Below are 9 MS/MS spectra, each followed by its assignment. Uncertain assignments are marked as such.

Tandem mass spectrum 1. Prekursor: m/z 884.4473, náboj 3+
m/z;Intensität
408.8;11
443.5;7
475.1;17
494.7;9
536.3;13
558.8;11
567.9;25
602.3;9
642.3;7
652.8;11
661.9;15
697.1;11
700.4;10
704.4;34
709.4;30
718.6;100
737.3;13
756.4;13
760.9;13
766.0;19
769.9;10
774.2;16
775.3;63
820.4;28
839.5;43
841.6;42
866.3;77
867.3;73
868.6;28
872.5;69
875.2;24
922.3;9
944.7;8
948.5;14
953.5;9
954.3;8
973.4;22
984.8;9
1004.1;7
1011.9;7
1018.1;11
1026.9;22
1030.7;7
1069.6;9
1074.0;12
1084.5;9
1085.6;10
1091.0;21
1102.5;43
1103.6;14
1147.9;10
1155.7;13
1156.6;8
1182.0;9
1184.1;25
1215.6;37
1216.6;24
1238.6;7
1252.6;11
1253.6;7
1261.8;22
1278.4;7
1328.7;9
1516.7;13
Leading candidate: LRHEFHKWSTIIENNFQEGHK isolated at M+1 (99%)
PTMs: none
Elemental formula: C120H176N36O33
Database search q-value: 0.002
Protein match: Interferon-induced GTP-binding protein Mx1 (MX1, P20591)
Stretches of unproven order: L1-E4, S9-T10
Annotation: y11^3 443.5; b7^2 475.1; b4 536.3; b8^2 567.9; b10-H2O^2 652.8; b10^2 661.9; b11-H2O^2 709.4; b11^2 718.6; b12-H2O^2 766.0; b12^2 775.3; b6 820.4; b13^2 839.5; b15-H2O^2 944.7; b7 948.5; b15^2 953.5; y8 973.4; y16^2 984.8; b16-H2O^2 1018.1; b16^2 1026.9; y9-H2O 1084.5; b17^2 1091.0; y9 1102.5; y9 13C 1103.6; b18^2 1155.7; b19^2 1184.1; y10 1215.6; y10 13C 1216.6; b20^2 1252.6; y11 1328.7; y13 1516.7

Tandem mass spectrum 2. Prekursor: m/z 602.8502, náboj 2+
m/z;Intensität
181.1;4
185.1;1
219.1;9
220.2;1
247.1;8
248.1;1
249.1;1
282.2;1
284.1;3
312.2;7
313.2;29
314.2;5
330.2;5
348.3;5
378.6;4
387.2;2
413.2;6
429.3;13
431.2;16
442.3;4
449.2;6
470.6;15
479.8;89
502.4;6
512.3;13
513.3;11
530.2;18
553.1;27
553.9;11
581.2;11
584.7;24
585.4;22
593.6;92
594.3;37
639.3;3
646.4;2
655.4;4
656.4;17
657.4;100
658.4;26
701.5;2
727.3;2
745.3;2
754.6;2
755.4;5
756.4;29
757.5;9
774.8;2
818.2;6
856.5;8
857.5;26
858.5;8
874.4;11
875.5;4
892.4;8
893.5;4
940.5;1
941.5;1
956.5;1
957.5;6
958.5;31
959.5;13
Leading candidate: VFTTVGSAEK(+4.03)R(+6.02) (99%)
PTMs: a SILAC label on K10 and a heavy SILAC label on R11
Elemental formula: C46[13C]6H83[2H]4N15O17
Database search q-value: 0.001
Protein match: Fatty acid synthase (FASN, P49327)
Stretches of unproven order: V1-F2, G6-S7
Annotation: y1 181.1; a2 219.1; b2 247.1; y2 313.2; b3-H2O 330.2; b3 348.3; y8^2 429.3; b4-H2O 431.2; y3 442.3; b4 449.2; y9^2 479.8; y4 513.3; b5-H2O 530.2; precursor-H2O^2 593.6; y6-H2O 639.3; y6 657.4; y6 13C 658.4; y7 756.4; y7 13C 757.5; y8 857.5; y8 13C 858.5; b9-H2O 874.4; b9-H2O 13C 875.5; b9 892.4; b9 13C 893.5; y9-H2O 940.5; y9 958.5; y9 13C 959.5

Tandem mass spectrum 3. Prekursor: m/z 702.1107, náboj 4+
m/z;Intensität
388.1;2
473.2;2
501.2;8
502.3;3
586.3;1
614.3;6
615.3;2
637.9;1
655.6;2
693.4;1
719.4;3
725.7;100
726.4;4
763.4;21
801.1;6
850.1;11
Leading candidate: EEFLIPIYHQVAVQFADLHDTPGR(+10.01) (90%)
PTMs: a heavy SILAC label on R24
Elemental formula: C123[13C]6H191N29[15N]4O37
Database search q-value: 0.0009
Protein match: Acetyl-CoA carboxylase 1 (ACACA, Q13085)
Stretches of unproven order: P6-R24
Annotation: b4-H2O 501.2; b4-H2O 13C 502.3; b5-H2O 614.3; b5-H2O 13C 615.3; y19^3 725.7; y20^3 763.4; y21^3 801.1; y22^3 850.1

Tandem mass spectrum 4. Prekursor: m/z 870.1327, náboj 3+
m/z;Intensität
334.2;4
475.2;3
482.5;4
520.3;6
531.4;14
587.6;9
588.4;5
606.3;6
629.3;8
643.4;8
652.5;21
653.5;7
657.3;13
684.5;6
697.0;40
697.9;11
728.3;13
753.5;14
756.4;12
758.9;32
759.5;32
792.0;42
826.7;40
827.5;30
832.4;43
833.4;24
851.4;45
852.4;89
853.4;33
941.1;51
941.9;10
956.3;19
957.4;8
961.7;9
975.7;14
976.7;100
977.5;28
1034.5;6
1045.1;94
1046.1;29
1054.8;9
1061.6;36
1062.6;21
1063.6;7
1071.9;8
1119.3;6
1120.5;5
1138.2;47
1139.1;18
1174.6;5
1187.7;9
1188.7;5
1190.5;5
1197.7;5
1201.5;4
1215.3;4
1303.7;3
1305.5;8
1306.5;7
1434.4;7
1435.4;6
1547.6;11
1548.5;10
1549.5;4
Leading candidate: SFVWHALDYADELPK(+4.03)PEQLAIR(+6.02) (99%)
PTMs: a SILAC label on K15 and a heavy SILAC label on R22
Elemental formula: C115[13C]6H176[2H]4N30O34
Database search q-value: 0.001
Protein match: E3 SUMO-protein ligase RanBP2 (RANBP2, P49792)
Stretches of unproven order: S1-F2, L7-D8, P14-K15, P16-E17, Q18-R22
Annotation: b3 334.2; b4 520.3; y9^2 531.4; y5 606.3; a5 629.3; y11-H2O^2 643.4; y11^2 652.5; b5 657.3; y18^3 697.0; b6 728.3; y20^3 792.0; y14^2 826.7; y7 832.4; y7 13C 833.4; y16^2 941.1; b8 956.3; b8 13C 957.4; y17^2 976.7; y18^2 1045.1; y9 1061.6; y9 13C 1062.6; b9 1119.3; y19^2 1138.2; y10 1174.6; y20^2 1187.7; b10 1190.5; y11 1303.7; b11 1305.5; b11 13C 1306.5; b12 1434.4; b12 13C 1435.4; b13 1547.6; b13 13C 1548.5

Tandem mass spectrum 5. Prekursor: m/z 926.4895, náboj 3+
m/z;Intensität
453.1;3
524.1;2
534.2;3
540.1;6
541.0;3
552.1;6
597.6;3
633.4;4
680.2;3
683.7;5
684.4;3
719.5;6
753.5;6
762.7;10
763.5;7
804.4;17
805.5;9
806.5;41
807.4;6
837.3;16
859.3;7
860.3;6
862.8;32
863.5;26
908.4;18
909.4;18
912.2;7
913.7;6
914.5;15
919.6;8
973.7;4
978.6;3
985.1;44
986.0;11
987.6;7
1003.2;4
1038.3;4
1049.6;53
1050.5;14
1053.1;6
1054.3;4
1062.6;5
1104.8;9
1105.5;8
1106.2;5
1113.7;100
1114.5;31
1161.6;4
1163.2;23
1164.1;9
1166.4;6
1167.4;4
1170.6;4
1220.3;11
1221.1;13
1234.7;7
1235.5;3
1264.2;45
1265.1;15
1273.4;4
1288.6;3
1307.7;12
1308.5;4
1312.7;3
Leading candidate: YSSDVQEMILSSATADR(+6.02)IPIAVSGVR(+6.02) (99%)
PTMs: a heavy SILAC label on R17 and a heavy SILAC label on R26
Elemental formula: C106[13C]12H197N33O41S
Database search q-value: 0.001
Protein match: Stalled ribosome sensor GCN1 (GCN1, Q92616)
Stretches of unproven order: S3-D4, A13-I18, P19-R26
Annotation: b4 453.1; b5-H2O 534.2; b5 552.1; b6 680.2; y14^2 719.5; y15^2 762.7; y8 804.4; y8 13C 805.5; y16^2 806.5; y24-H2O^3 837.3; y17^2 862.8; y18^2 919.6; y19^2 985.1; b18^2 987.6; y20^2 1049.6; y21-H2O^2 1104.8; y21^2 1113.7; y22^2 1163.2; b23^2 or y23^2 1221.1; y24^2 1264.2; y25^2 1307.7

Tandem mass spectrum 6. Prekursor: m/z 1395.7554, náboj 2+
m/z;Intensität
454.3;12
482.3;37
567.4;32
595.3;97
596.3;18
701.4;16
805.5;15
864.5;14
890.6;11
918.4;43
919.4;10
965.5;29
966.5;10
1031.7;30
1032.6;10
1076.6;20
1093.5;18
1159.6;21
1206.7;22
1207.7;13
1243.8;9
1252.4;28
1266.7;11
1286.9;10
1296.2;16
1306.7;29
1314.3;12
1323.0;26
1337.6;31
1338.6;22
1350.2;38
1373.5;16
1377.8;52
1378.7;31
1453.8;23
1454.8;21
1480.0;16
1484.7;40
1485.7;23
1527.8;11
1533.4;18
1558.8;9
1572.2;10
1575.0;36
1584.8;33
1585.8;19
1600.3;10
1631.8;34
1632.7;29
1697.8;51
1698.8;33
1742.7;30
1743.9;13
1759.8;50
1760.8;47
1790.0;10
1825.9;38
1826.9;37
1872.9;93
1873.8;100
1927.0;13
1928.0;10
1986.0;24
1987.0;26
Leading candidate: ISSH(+57.02)IPLIIQFFMLQTYGQQLQK (60%); (+57.02)-ISSHIPLIIQFFMLQTYGQQLQK (10%)
Localization is not certain.
Annotation for the first candidate: b4 482.3; b5 595.3; b5 13C 596.3; y6 701.4; b7 805.5; y7 864.5; b8 918.4; b8 13C 919.4; y8 965.5; y8 13C 966.5; b9 1031.7; b9 13C 1032.6; y9 1093.5; b10 1159.6; y10 1206.7; y10 13C 1207.7; y20^2 1252.4; b11 1306.7; y11 1337.6; y11 13C 1338.6; b12 1453.8; b12 13C 1454.8; y12 1484.7; y12 13C 1485.7; b13 1584.8; b13 13C 1585.8; y13 1631.8; y13 13C 1632.7; b14 1697.8; b14 13C 1698.8; y14 1759.8; y14 13C 1760.8; b15 1825.9; b15 13C 1826.9; y15 1872.9; y15 13C 1873.8; b16 1927.0; b16 13C 1928.0; y16 1986.0; y16 13C 1987.0

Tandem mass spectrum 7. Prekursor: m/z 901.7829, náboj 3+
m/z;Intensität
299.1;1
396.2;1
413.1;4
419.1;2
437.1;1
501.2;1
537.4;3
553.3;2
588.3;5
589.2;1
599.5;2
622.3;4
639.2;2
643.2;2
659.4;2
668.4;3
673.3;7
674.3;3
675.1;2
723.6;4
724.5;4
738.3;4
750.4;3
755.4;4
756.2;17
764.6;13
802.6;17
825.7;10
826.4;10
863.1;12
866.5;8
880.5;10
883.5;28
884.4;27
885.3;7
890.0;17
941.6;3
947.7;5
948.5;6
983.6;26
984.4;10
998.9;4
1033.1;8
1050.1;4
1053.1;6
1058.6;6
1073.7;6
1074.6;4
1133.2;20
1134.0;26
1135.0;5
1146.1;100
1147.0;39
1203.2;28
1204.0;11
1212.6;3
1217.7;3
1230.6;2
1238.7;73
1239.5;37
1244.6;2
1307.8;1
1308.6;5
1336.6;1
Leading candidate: VQANPEVAMDSIIHMTQHISPTQR (90%)
PTMs: none
Elemental formula: C114H187N35O37S2
Protein match: Acetyl-CoA carboxylase 1 (ACACA, Q13085)
Stretches of unproven order: V1-Q2, P5-E6, A8-I19, S20-R24
Annotation: b3 299.1; b4 413.1; y5 588.3; y5 13C 589.2; b6-NH3 622.3; b7 738.3; y20^3 764.6; y21^3 802.6; y22^3 826.4; y17^2 983.6; y18^2 1033.1; b19^2 1058.6; y20^2 1146.1; y21^2 1203.2; y22^2 1238.7

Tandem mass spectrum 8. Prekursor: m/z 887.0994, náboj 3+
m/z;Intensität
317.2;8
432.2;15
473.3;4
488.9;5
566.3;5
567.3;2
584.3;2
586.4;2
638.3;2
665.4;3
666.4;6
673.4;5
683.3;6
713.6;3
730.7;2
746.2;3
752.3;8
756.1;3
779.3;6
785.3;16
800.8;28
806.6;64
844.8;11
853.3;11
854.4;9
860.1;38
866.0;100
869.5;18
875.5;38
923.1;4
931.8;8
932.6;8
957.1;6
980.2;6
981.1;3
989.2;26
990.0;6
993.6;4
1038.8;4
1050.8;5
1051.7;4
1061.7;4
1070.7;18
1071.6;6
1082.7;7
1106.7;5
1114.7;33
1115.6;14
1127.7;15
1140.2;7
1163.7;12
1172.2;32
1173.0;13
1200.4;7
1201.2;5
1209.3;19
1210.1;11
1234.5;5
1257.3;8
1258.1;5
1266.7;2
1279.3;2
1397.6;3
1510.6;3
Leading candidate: LEYNYNSHNVYIM(+15.99)ADKQKN(+0.98)GIK (90%)
PTMs: oxidation on M13 and deamidation on N19
Elemental formula: C117H179N31O38S
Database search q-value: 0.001
Protein match: Green fluorescent protein (GFP, P42212)
Stretches of unproven order: L1-E2, N6-V10, M13-Q17, G20-I21
Annotation: y3 317.2; y4 432.2; b5-H2O 665.4; b5-NH3 666.4; b5 683.3; y12^2 713.6; b12^2 756.1; b6-H2O 779.3; y20^3 806.6; y16^2 or y8 931.8; y17^2 989.2; b17^2 1050.8; y18^2 1070.7; b18^2 1114.7; y19^2 1127.7; b19^2 1172.2; y20^2 1209.3; b10 1234.5; b21^2 1257.3; b11 1397.6; b12 1510.6

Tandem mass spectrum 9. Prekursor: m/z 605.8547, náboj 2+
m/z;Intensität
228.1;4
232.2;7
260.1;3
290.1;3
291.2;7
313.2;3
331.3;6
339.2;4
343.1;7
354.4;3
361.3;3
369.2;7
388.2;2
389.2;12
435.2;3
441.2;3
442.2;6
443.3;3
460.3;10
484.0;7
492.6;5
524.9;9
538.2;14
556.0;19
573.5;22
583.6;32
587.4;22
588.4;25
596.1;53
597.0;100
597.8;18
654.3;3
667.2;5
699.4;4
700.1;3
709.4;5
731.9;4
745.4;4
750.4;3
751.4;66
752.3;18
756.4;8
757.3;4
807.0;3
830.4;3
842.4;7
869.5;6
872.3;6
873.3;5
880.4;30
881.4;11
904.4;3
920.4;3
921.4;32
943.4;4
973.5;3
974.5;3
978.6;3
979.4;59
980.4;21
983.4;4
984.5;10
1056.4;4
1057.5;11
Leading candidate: VK(+4.03)VEPAVDTSR(+6.02) (99%)
PTMs: a SILAC label on K2 and a heavy SILAC label on R11
Elemental formula: C45[13C]6H85[2H]4N15O18
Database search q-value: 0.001
Protein match: Filamin-B (FLNB, O75369)
Stretches of unproven order: V1-K2, A6-D8, T9-R11
Annotation: b2 232.2; b3-H2O 313.2; b3 331.3; y3 369.2; b4-H2O 442.2; b4 460.3; precursor-H2O^2 597.0; y6 654.3; a7 699.4; b7-H2O 709.4; y7 751.4; y7 13C 752.3; b8 842.4; y8 880.4; y8 13C 881.4; y9 979.4; y9 13C 980.4

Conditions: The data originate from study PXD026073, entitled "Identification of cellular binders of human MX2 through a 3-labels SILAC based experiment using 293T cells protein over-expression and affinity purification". Species: Homo sapiens. The digest was prepared with trypsin. What were the spectra measured on? LTQ Orbitrap Velos. Fragment tolerance: 0.5 m/z.